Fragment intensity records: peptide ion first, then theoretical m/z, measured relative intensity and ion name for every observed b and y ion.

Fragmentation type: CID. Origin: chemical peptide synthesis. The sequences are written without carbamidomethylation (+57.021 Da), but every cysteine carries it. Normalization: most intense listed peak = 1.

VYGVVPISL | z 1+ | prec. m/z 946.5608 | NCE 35
320.160,0.033 [b3];
332.218,0.002 [y3];
419.229,0.102 [b4];
429.271,0.971 [y4];
518.297,0.223 [b5];
528.339,0.117 [y5];
615.350,0.175 [b6];
627.408,0.013 [y6];
684.429,0.108 [y7];
728.434,0.301 [b7];
815.466,1.000 [b8];
847.492,0.009 [y8]

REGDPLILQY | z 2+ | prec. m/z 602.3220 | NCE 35
182.081,0.028 [y1];
278.130,0.001 [b5²⁺];
286.151,0.003 [b2];
310.140,0.155 [y2];
334.672,0.007 [b6²⁺];
343.172,0.002 [b3];
391.214,0.136 [b7²⁺];
423.224,0.285 [y3];
447.756,0.563 [b8²⁺];
458.199,0.102 [b4];
511.785,0.736 [b9²⁺];
536.308,0.063 [y4];
555.252,0.003 [b5];
649.392,0.002 [y5];
668.336,0.151 [b6];
746.445,0.075 [y6];
781.420,1.000 [b7];
861.472,0.001 [y7];
894.504,0.413 [b8];
918.493,0.002 [y8];
1022.563,0.072 [b9]

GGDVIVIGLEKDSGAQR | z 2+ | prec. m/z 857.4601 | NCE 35
303.178,0.007 [y2];
329.146,0.075 [b4];
374.215,0.007 [y3];
431.236,0.025 [y4];
442.230,0.108 [b5];
502.262,0.007 [y9²⁺];
518.268,0.406 [y5];
530.773,0.031 [y10²⁺];
541.298,0.185 [b6];
541.316,0.185 [b11²⁺];
587.315,0.096 [y11²⁺];
633.295,0.179 [y6];
636.849,0.213 [y12²⁺];
642.346,0.002 [b13²⁺];
654.382,0.087 [b7];
693.391,0.121 [y13²⁺];
706.375,0.001 [b15²⁺];
711.404,0.068 [b8];
742.925,0.234 [y14²⁺];
761.390,0.224 [y7];
770.404,0.004 [b16²⁺];
800.439,0.033 [y15²⁺];
824.488,0.056 [b9];
828.949,0.006 [y16²⁺];
890.433,0.234 [y8];
953.530,0.064 [b10];
1003.517,0.178 [y9];
1060.538,1.000 [y10];
1081.625,0.014 [b11];
1173.622,0.547 [y11];
1196.652,0.287 [b12];
1272.691,0.260 [y12];
1283.684,0.026 [b13];
1340.706,0.006 [b14];
1385.775,0.051 [y13];
1411.743,0.005 [b15];
1539.801,0.020 [b16]

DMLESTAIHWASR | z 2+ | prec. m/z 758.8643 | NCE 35
247.075,0.102 [b2];
262.151,0.036 [y2];
333.188,0.119 [y3];
360.159,0.083 [b3];
385.209,0.012 [y6²⁺];
471.251,0.035 [y8²⁺];
489.201,0.091 [b4];
514.767,0.119 [y9²⁺];
519.267,0.458 [y4];
576.233,0.025 [b5];
579.289,0.119 [y10²⁺];
628.292,0.036 [b11²⁺];
635.831,0.418 [y11²⁺];
656.326,1.000 [y5];
677.281,0.027 [b6];
701.351,0.202 [y12²⁺];
748.318,0.053 [b7];
769.410,0.450 [y6];
840.448,0.415 [y7];
861.402,0.072 [b8];
941.495,0.329 [y8];
998.461,0.240 [b9];
1028.527,0.624 [y9];
1157.570,0.319 [y10];
1184.541,0.122 [b10];
1255.578,0.078 [b11];
1270.654,0.062 [y11];
1342.610,0.028 [b12];
1401.694,0.001 [y12]

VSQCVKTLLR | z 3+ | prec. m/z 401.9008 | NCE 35
144.605,0.001 [y2²⁺];
175.119,0.008 [y1];
187.108,0.052 [b2];
201.147,0.002 [y3²⁺];
251.671,0.004 [y4²⁺];
288.203,0.012 [y2];
315.166,0.001 [b3];
315.719,0.014 [y5²⁺];
351.684,0.007 [b6²⁺];
365.253,0.005 [y6²⁺];
401.287,0.001 [y3];
402.208,0.001 [b7²⁺];
445.268,0.035 [y7²⁺];
458.750,0.002 [b8²⁺];
475.197,0.005 [b4];
502.335,0.030 [y4];
509.297,0.262 [y8²⁺];
515.292,0.001 [b9²⁺];
552.813,1.000 [y9²⁺];
574.265,0.010 [b5];
630.430,0.004 [y5];
702.360,0.002 [b6];
729.498,0.001 [y6];
803.408,0.001 [b7];
889.529,0.001 [y7];
916.492,0.001 [b8]

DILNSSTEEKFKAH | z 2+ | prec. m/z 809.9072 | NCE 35
227.114,0.010 [y2];
229.118,0.003 [b2];
342.202,0.019 [b3];
355.209,0.053 [y3];
456.245,0.019 [b4];
495.256,0.006 [y8²⁺];
502.277,0.055 [y4];
538.772,0.016 [y9²⁺];
543.277,0.031 [b5];
559.272,0.006 [b10²⁺];
582.288,0.035 [y10²⁺];
630.309,0.114 [b6];
630.372,0.114 [y5];
632.806,0.013 [b11²⁺];
639.310,0.135 [y11²⁺];
695.852,0.246 [y12²⁺];
731.357,0.026 [b7];
732.372,0.182 [b13²⁺];
752.394,1.000 [y13²⁺];
759.415,0.072 [y6];
860.400,0.010 [b8];
888.457,0.049 [y7];
989.442,0.093 [b9];
989.505,0.093 [y8];
1076.537,0.101 [y9];
1117.537,0.010 [b10];
1163.569,0.100 [y10];
1264.606,0.127 [b11];
1277.612,0.102 [y11];
1390.696,0.018 [y12];
1392.701,0.194 [b12];
1463.738,0.309 [b13]

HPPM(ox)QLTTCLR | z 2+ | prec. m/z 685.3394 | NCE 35
235.119,0.042 [b2];
288.203,0.002 [y2];
304.136,0.001 [b5²⁺];
332.172,0.001 [b3];
360.679,0.001 [b6²⁺];
382.210,0.001 [y6²⁺];
411.202,0.001 [b7²⁺];
448.234,0.003 [y3];
479.207,0.001 [b4];
519.757,0.009 [y8²⁺];
541.742,0.002 [b9²⁺];
549.281,0.004 [y4];
568.284,0.036 [y9²⁺];
598.284,0.004 [b10²⁺];
616.810,1.000 [y10²⁺];
650.329,0.011 [y5];
720.350,0.002 [b6];
763.413,0.005 [y6];
821.397,0.003 [b7];
891.472,0.007 [y7];
922.445,0.002 [b8];
1038.507,0.016 [y8];
1082.476,0.001 [b9];
1135.560,0.068 [y9];
1195.560,0.004 [b10];
1232.613,0.011 [y10]

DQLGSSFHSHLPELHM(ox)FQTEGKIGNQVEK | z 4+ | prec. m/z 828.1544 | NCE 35
244.093,0.074 [b2];
252.145,0.003 [y4²⁺];
276.155,0.011 [y2];
305.847,0.002 [y8³⁺];
309.166,0.007 [y5²⁺];
337.677,0.014 [y6²⁺];
357.177,0.062 [b3];
366.165,0.001 [b10³⁺];
375.224,0.026 [y3];
394.219,0.008 [y7²⁺];
401.551,0.007 [y11³⁺];
414.198,0.019 [b4];
436.211,0.003 [b12³⁺];
458.267,0.008 [y8²⁺];
479.225,0.008 [b13³⁺];
486.777,0.102 [y9²⁺];
501.230,0.031 [b5];
503.282,0.049 [y4];
542.271,0.035 [y14³⁺];
548.744,0.125 [b10²⁺];
551.299,0.014 [y10²⁺];
562.606,0.013 [b15³⁺];
588.262,0.038 [b6];
601.822,0.029 [y11²⁺];
611.618,0.015 [b16³⁺];
617.325,0.029 [y5];
625.652,0.163 [y16³⁺];
653.812,0.021 [b12²⁺];
674.347,0.131 [y6];
701.018,0.650 [y18³⁺];
703.327,0.033 [b18³⁺];
718.334,0.132 [b13²⁺];
737.009,0.045 [b19³⁺];
738.712,0.081 [y19³⁺];
739.386,0.197 [y13²⁺];
774.876,0.064 [b14²⁺];
780.023,0.071 [b20³⁺];
787.431,0.178 [y7];
812.904,1.000 [y14²⁺];
843.405,0.048 [b15²⁺];
872.390,0.051 [b8];
879.424,0.095 [b23³⁺];
881.433,0.185 [y15²⁺];
898.431,0.064 [b24³⁺];
915.526,0.059 [y8];
937.129,0.160 [y24³⁺];
937.975,0.200 [y16²⁺];
972.547,0.088 [y9];
979.131,0.178 [b26³⁺];
1002.496,0.138 [y17²⁺];
1012.154,0.103 [b27³⁺];
1051.023,0.403 [y18²⁺];
1054.486,0.051 [b18²⁺];
1065.528,0.019 [y28³⁺];
1096.481,0.075 [b10];
1105.010,0.018 [b19²⁺];
1107.565,0.061 [y19²⁺];
1169.531,0.127 [b20²⁺];
1176.094,0.040 [y20²⁺];
1198.042,0.048 [b21²⁺];
1202.638,0.035 [y11];
1209.565,0.158 [b11];
1288.140,0.016 [y22²⁺];
1306.617,0.010 [b12];
1318.632,0.009 [b23²⁺];
1330.696,0.008 [y12];
1347.142,0.003 [b24²⁺];
1361.674,0.008 [y23²⁺];
1405.190,0.009 [y24²⁺];
1435.660,0.014 [b13];
1468.193,0.002 [b26²⁺];
1477.217,0.011 [y26²⁺];
1517.727,0.002 [b27²⁺];
1548.744,0.009 [b14];
1761.859,0.002 [y15]

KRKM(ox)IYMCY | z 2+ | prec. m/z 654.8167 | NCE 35
285.203,0.037 [b2];
337.213,0.001 [b5²⁺];
342.112,0.275 [y2];
413.298,0.052 [b3];
473.152,0.216 [y3];
484.264,0.149 [b7²⁺];
560.334,0.042 [b4];
564.280,1.000 [b8²⁺];
590.769,0.108 [y8²⁺];
636.216,0.649 [y4];
673.418,0.140 [b5];
749.300,0.034 [y5];
836.481,0.217 [b6];
896.335,0.021 [y6];
967.522,0.385 [b7];
1024.430,0.034 [y7];
1127.552,0.010 [b8]

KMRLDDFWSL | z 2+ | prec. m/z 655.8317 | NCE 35
219.134,0.074 [y2];
260.143,0.003 [b2];
322.681,0.011 [b5²⁺];
380.195,0.009 [b6²⁺];
405.213,0.053 [y3];
416.244,0.038 [b3];
526.264,0.038 [y8²⁺];
529.328,0.037 [b4];
546.768,0.882 [b8²⁺];
552.282,0.103 [y4];
590.284,1.000 [b9²⁺];
644.355,0.198 [b5];
667.309,0.009 [y5];
759.382,0.436 [b6];
782.336,0.006 [y6];
895.420,0.010 [y7];
906.450,0.251 [b7];
1051.521,0.044 [y8];
1092.530,0.269 [b8];
1179.562,0.017 [b9];
1182.561,0.080 [y9]

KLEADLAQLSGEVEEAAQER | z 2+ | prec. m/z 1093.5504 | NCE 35
304.162,0.003 [y2];
371.229,0.023 [b3];
432.220,0.044 [y3];
442.266,0.048 [b4];
503.257,0.119 [y4];
535.298,0.008 [b10²⁺];
557.293,0.195 [b5];
559.260,0.015 [y10²⁺];
574.294,0.169 [y5];
628.330,0.031 [b12²⁺];
659.318,0.025 [y12²⁺];
670.377,0.104 [b6];
703.337,0.170 [y6];
723.347,0.047 [y13²⁺];
741.414,0.214 [b7];
742.386,0.081 [b14²⁺];
806.907,0.018 [b15²⁺];
815.408,0.042 [y15²⁺];
832.380,0.302 [y7];
842.425,0.026 [b16²⁺];
869.473,0.199 [b8];
908.440,0.028 [y17²⁺];
931.448,0.325 [y8];
941.973,0.049 [b18²⁺];
972.961,0.027 [y18²⁺];
982.557,0.406 [b9];
1006.495,0.049 [b19²⁺];
1029.503,0.268 [y19²⁺];
1060.491,0.200 [y9];
1069.589,0.210 [b10];
1117.512,0.577 [y10];
1126.610,0.041 [b11];
1204.544,1.000 [y11];
1255.653,0.130 [b12];
1317.628,0.547 [y12];
1354.721,0.168 [b13];
1445.687,0.359 [y13];
1483.764,0.124 [b14];
1516.724,0.383 [y14];
1612.807,0.135 [b15];
1629.808,0.393 [y15];
1683.844,0.099 [b16];
1744.835,0.103 [y16];
1754.881,0.063 [b17];
1815.872,0.084 [y17];
1882.939,0.030 [b18];
1944.915,0.021 [y18]